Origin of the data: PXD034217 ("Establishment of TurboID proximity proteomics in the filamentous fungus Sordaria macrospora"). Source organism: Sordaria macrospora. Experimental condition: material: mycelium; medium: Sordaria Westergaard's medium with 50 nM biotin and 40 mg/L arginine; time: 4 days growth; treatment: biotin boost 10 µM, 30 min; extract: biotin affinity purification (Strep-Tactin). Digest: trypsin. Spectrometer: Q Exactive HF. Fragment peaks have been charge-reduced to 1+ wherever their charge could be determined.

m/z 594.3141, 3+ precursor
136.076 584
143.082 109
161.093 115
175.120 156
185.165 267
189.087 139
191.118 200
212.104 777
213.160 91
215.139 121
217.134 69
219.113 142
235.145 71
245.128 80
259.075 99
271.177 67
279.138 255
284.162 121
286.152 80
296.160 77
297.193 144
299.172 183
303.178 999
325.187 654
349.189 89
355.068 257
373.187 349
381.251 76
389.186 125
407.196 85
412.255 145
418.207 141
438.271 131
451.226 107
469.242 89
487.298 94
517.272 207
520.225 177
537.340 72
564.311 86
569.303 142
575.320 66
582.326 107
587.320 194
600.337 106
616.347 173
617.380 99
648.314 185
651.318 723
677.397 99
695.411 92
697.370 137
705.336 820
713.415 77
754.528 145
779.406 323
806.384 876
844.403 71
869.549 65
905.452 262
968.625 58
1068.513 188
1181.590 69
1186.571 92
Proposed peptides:
- STLGGAILYVTGMVDQR - very strong, 99%
Mods: none | Calculated mass: 1779.9189 Da | Mass error: +0.9 ppm | Matched intensity: 45% | Cleavages seen: 11 of 16 | Protein: Elongation factor 1-alpha (SMACR_03426, A0A8S8ZCE2) | Species: Sordaria macrospora | Measured neutral mass: 1779.920 Da | Residues whose order the peaks leave open: S1-T2, L3-I7
Fragment assignments: 136.076 -> imm(Y), 161.093 -> a2, 175.120 -> y1, 189.087 -> b2, 215.139 -> internal TL, 284.162 -> b3-H2O, 286.152 -> y2-NH3, 299.172 -> internal LGGA, 303.178 -> y2, 389.186 -> internal VTGM, 418.207 -> y3, 469.242 -> b6-H2O, 517.272 -> y4, 582.326 -> b7-H2O, 600.337 -> b7, 648.314 -> y5, 695.411 -> b8-H2O, 705.336 -> y6, 713.415 -> b8, 806.384 -> y7, 905.452 -> y8, 1068.513 -> y9, 1181.590 -> y10